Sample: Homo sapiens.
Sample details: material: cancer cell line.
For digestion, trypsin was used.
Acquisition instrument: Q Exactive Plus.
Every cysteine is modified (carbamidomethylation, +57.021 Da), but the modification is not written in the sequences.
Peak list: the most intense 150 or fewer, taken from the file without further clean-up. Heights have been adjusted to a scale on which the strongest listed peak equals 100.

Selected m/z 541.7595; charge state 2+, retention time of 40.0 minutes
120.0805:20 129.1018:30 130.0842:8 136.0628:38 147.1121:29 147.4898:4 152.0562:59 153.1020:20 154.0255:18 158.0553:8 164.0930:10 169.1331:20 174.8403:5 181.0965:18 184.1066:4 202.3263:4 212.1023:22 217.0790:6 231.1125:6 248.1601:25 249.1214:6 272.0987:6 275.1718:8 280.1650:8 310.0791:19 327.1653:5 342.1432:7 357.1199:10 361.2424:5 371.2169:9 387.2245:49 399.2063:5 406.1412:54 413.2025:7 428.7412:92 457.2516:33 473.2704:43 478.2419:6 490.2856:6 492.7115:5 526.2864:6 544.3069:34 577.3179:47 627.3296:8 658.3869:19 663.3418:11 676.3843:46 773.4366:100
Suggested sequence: AGT[Phospho]PVSELTK, 99%
Molecular formula: C43H76N11O19P; Theoretical neutral mass: 1081.5057 Da; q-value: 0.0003; Source protein: NEDD4-binding protein 1 (N4BP1, O75113); Order not fixed by the main ion series: A1-T3
What each peak is:
mz,ion
773.44,y7
428.74,y8-H3PO4++
387.22,y7++
577.32,y5
676.38,y6
457.25,y9-H3PO4++
129.10,y1-H2O
147.11,y1
248.16,y2
212.10,b3-H3PO4
310.08,b3
130.08,y1-NH3
627.33,PVSELT internal
413.20,PVSE internal
490.29,y4
526.29,PVSEL internal
217.08,SE internal
361.24,y3